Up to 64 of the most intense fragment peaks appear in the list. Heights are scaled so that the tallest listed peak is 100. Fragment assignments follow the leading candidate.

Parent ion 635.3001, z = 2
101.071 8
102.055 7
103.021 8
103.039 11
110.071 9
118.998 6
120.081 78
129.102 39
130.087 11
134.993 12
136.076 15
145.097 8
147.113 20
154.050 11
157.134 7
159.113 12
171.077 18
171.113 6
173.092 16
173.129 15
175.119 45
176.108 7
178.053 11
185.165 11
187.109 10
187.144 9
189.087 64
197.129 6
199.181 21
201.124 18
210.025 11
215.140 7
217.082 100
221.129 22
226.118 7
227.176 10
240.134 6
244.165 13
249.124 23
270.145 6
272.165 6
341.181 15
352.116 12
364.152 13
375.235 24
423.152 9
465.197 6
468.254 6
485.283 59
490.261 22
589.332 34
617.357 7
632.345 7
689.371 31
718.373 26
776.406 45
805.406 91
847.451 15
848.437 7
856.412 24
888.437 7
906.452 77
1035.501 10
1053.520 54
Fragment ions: 175.119 y1 +R | 375.235 y3 +SL | 490.261 y4 +D | 589.332 y5 +V | 718.373 y6 +E | 805.406 y7 +S | 906.452 y8 +T | 1053.520 y9 +F | 217.082 b2 +SE | 364.152 b3 +F | 465.197 b4 +T | 888.437 y8-H2O | 189.087 a2 | 173.129 internal-SL-CO | 201.124 internal-SL | 221.129 internal-FT-CO | 249.124 internal-FT | 102.055 imm(E) | 120.081 imm(F)
Top candidate: SEFTSEVDSLR
Posterior probability: 99%
Other contenders: none found
Formula: C53H84N14O22; Calculated monoisotopic mass: 1268.5885 Da; Error: -2.2 ppm; Intensity explained: 55%; Bond coverage: 8 of 10; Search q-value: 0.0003; Source protein: Elongator complex protein 1 (IKI3, Q06706); Protein positions: 521-531; Organism: Saccharomyces cerevisiae; Order not shown by the fragments: S1-E2, S9-L10

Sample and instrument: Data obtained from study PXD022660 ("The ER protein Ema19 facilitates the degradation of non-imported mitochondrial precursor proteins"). The study covers Chlamydomonas reinhardtii and Saccharomyces cerevisiae. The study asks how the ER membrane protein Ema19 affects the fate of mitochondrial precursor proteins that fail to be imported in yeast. The sample: material: cell lysate; medium: full medium with 2% glucose; extract: GFP-Trap co-immunoprecipitation, on-bead tryptic digest. The protein sample was treated with trypsin for digestion. The data come from Q Exactive HF. Multiply charged fragments may be listed at their singly charged m/z, since the data were charge-deconvoluted.